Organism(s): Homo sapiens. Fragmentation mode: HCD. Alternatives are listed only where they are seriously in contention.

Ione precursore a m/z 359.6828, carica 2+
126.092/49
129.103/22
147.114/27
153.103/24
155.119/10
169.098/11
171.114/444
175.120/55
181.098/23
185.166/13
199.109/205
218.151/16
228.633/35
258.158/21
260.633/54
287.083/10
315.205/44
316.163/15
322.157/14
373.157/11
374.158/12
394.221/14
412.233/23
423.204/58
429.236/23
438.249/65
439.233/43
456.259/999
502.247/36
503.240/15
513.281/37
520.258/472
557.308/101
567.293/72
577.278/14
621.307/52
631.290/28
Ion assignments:
175.12 y1
322.16 y2
423.20 y3
520.26 y4
260.63 y4^2
621.31 y5
199.11 b2
258.16 y2-64
456.26 y4-64
502.25 y4-18
228.63 y4-64^2
557.31 y5-64
181.10 b2-18
171.11 a2
Interpretation: PTPTM(ox)R
Probability correct: 99%
Alternative assignments: nothing close
Modified residues: oxidation on M5
Formula: C29H51N9O10S
Monoisotopic mass: 717.3480 Da
Mass error: +4.3 ppm
Neutral mass: 717.351 Da